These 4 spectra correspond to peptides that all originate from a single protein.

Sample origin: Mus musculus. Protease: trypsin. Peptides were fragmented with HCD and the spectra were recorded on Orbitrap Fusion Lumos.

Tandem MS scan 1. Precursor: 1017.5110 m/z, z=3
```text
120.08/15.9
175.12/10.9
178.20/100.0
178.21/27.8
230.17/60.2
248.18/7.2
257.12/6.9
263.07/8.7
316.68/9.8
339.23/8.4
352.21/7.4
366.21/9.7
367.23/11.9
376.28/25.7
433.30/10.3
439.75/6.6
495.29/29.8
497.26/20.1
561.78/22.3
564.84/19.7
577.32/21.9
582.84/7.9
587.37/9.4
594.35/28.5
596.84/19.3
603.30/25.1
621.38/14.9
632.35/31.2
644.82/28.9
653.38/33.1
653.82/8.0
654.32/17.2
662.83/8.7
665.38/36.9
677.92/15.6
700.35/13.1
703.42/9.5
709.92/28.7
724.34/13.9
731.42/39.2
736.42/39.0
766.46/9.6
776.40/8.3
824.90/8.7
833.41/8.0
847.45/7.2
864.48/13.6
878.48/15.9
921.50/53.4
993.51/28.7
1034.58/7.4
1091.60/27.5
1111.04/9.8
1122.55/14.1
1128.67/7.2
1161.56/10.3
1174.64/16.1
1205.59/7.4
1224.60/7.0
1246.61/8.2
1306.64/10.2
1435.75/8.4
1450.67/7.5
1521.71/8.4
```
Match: [+229.1629]-HQHVFDETTLNNFM[+15.9949]GLGQAAW[+31.9898]K[+229.1629] (90%)
Marked peaks: 120.08 -> Imm-F, 230.17 -> cleaved tag, 257.12 -> int(GQA), 316.68 -> b3(2+), 339.23 -> a1, 366.21 -> b4(2+), 367.23 -> b1, 376.28 -> y1, 439.75 -> b5(2+), 495.29 -> b2, 497.26 -> b6(2+), 561.78 -> b7(2+), 577.32 -> y2-NH3, 594.35 -> y2, 603.30 -> b8-H2O(2+), 632.35 -> b3, 653.82 -> b9-H2O(2+), 662.83 -> b9(2+), 665.38 -> y3, 703.42 -> a4, 731.42 -> b4, 736.42 -> y4, 776.40 -> b11(2+), 824.90 -> b12-NH3(2+), 833.41 -> b12(2+), 847.45 -> y5-NH3, 864.48 -> y5, 878.48 -> b5, 921.50 -> y6, 993.51 -> b6, 1034.58 -> y7, 1091.60 -> y8, 1122.55 -> b7, 1174.64 -> y9-CH4SO, 1205.59 -> b8-H2O, 1306.64 -> b9-H2O, 1435.75 -> y11-CH4SO

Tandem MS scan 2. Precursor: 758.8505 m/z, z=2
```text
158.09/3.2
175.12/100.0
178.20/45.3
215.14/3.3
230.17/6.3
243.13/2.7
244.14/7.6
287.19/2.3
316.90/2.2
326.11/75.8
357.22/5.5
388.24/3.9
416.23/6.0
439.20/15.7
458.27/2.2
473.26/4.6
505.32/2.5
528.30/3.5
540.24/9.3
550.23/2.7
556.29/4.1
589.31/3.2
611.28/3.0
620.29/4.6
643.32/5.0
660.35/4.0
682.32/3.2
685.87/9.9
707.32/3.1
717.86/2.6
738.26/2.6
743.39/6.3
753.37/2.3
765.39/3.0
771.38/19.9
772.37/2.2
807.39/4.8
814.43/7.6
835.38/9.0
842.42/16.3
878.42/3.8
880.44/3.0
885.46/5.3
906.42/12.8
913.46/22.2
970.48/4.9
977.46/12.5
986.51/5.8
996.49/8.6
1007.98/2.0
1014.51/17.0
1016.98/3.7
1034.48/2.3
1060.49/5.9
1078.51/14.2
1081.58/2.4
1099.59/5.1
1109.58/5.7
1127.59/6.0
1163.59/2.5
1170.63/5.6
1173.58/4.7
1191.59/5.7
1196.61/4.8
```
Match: [+229.1629]-GEGM[+15.9949]SQAATIC[+47.9847]R (90%)
Marked peaks: 158.09 -> y1-NH3, 175.12 -> y1, 215.14 -> int(TI), 230.17 -> cleaved tag, 287.19 -> b1, 326.11 -> y2, 388.24 -> a2, 416.23 -> b2, 439.20 -> y3, 473.26 -> b3, 540.24 -> y4, 556.29 -> b4-CH4SO, 611.28 -> y5, 620.29 -> b4, 643.32 -> b5-CH4SO, 682.32 -> y6, 707.32 -> b5, 771.38 -> b6-CH4SO, 807.39 -> a6, 835.38 -> b6, 842.42 -> b7-CH4SO, 878.42 -> a7, 906.42 -> b7, 913.46 -> b8-CH4SO, 977.46 -> b8, 1014.51 -> b9-CH4SO, 1060.49 -> b9-H2O, 1078.51 -> b9, 1127.59 -> b10-CH4SO, 1163.59 -> a10, 1173.58 -> b10-H2O, 1191.59 -> b10

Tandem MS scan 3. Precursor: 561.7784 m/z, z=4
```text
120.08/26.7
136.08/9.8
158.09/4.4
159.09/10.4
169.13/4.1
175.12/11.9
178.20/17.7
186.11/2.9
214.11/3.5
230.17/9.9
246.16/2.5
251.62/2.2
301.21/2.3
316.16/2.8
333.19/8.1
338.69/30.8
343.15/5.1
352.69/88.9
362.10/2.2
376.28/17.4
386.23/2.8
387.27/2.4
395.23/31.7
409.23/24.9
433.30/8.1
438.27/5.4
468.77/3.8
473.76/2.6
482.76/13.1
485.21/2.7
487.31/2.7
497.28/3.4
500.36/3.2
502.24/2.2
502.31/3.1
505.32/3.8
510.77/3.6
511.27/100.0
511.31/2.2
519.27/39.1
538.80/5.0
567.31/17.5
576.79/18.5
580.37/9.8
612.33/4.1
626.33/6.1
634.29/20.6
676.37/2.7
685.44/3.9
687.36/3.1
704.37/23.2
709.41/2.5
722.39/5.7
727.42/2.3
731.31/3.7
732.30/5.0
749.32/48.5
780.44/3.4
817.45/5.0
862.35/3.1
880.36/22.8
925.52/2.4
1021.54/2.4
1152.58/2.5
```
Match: [+229.1629]-AHEHIFGMVLMN[+0.9840]DWSAR (99%)
Marked peaks: 120.08 -> Imm-F, 158.09 -> y1-NH3, 159.09 -> Imm-W, 175.12 -> y1, 230.17 -> cleaved tag, 246.16 -> y2, 251.62 -> y4-NH3(2+), 301.21 -> b1, 316.16 -> y3-NH3, 333.19 -> y3, 352.69 -> b4(2+), 362.10 -> int(MN[+0.9840]D), 409.23 -> b5(2+), 438.27 -> b2, 473.76 -> b6-H2O(2+), 482.76 -> b6(2+), 502.24 -> y4-NH3, 511.27 -> b7(2+), 519.27 -> y4, 567.31 -> b3, 576.79 -> b8(2+), 626.33 -> b9(2+), 634.29 -> y5, 676.37 -> a4, 704.37 -> b4, 731.31 -> y6-H2O, 732.30 -> y6-NH3, 749.32 -> y6, 817.45 -> b5, 862.35 -> y7-H2O, 880.36 -> y7, 1021.54 -> b7, 1152.58 -> b8

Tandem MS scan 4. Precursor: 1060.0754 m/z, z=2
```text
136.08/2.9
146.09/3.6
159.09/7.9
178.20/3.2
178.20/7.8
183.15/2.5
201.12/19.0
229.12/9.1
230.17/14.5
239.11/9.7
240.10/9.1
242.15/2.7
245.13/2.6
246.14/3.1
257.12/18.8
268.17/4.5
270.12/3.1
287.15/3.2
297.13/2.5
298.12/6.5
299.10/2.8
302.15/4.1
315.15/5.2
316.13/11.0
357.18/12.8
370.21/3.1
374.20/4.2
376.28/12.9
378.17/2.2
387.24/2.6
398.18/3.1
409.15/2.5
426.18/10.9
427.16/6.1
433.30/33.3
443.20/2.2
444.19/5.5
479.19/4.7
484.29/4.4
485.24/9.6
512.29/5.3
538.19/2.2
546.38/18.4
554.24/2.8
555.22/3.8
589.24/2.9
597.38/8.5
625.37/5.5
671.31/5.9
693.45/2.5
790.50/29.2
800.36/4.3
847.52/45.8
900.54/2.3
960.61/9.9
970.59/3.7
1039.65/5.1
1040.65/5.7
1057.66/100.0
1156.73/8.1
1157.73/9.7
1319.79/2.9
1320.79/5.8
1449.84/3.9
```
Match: DIQQWEYVPLGPFLGK[+229.1629] (99%)
Marked peaks: 136.08 -> Imm-Y, 159.09 -> Imm-W, 201.12 -> a2, 229.12 -> b2, 230.17 -> cleaved tag, 242.15 -> int(IQ), 245.13 -> int(PF), 257.12 -> int(QQ), 268.17 -> int(PLG), 287.15 -> int(QW-CO), 298.12 -> int(WE-H2O), 302.15 -> int(GPF), 315.15 -> int(QW), 316.13 -> int(WE), 357.18 -> b3, 370.21 -> int(IQQ), 376.28 -> y1, 426.18 -> int(QWE-H2O), 433.30 -> y2, 443.20 -> int(QQW), 444.19 -> int(QWE), 479.19 -> int(WEY), 485.24 -> b4, 512.29 -> int(PLGPF), 546.38 -> y3, 625.37 -> int(PLGPFL), 671.31 -> b5, 693.45 -> y4, 790.50 -> y5, 800.36 -> b6, 847.52 -> y6, 960.61 -> y7, 1057.66 -> y8, 1156.73 -> y9, 1157.73 -> y9+i, 1319.79 -> y10

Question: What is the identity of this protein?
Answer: Fumarylacetoacetase (Fah, P35505).

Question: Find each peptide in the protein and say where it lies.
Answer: HQHVFDETTLNNFMGLGQAAWK (58-79), AHEHIFGMVLMNDWSAR (221-237), DIQQWEYVPLGPFLGK (238-253), GEGMSQAATICR (305-316).

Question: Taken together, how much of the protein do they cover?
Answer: That is 67 of 419 residues, so 16%.